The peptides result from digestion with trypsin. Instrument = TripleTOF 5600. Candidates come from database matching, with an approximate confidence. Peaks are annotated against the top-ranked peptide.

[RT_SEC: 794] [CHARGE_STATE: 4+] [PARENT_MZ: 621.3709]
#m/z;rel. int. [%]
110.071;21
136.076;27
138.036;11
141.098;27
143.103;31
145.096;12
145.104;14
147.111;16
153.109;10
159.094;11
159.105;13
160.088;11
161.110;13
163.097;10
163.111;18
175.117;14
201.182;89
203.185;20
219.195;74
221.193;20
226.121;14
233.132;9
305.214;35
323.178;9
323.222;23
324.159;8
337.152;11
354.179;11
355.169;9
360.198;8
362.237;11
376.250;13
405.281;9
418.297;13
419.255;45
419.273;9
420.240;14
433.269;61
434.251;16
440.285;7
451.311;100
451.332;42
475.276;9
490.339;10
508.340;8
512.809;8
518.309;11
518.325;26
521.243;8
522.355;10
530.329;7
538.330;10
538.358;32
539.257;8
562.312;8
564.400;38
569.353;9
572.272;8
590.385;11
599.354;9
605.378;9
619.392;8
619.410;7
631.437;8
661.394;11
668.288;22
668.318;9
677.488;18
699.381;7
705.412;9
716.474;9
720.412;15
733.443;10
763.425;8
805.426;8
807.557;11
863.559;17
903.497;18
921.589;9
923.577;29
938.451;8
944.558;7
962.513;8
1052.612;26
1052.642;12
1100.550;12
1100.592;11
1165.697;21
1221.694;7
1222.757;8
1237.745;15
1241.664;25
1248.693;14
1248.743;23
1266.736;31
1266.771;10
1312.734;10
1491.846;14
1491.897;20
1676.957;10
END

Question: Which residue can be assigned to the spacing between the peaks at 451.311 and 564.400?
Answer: The spacing of 113.089 matches leucine or isoleucine (L/I), whose residue mass is 113.084.

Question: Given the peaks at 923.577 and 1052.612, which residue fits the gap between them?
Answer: Gap: 129.035 | Match: glutamate (E) | Residue mass: 129.043

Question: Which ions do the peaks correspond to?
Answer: 451.311 (y1) | 564.400 (y2) | 677.488 (y3) | 863.559 (y5) | 376.250 (b1) | 923.577 (b3) | 1052.612 (b4) | 1165.697 (b5) | 1266.736 (b6) | 1491.846 (b8) | 1676.957 (b10) | 903.497 (b11^2) | 518.309 (b4-17^2) | 1248.743 (b6-18) | 354.179 (int. PQQ) | 305.214 (tag ion)

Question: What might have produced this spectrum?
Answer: [+304.2054]-AK[+304.2054]DEITPQQGELIK[+304.2054]
How sure: almost certain, 99%

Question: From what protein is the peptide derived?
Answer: MINDY deubiquitinase domain-containing protein (Ahy_B05g079158, A0A444Z918), residues 518 to 531.

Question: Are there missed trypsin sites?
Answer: The chain stayed uncut after K2, which makes 1.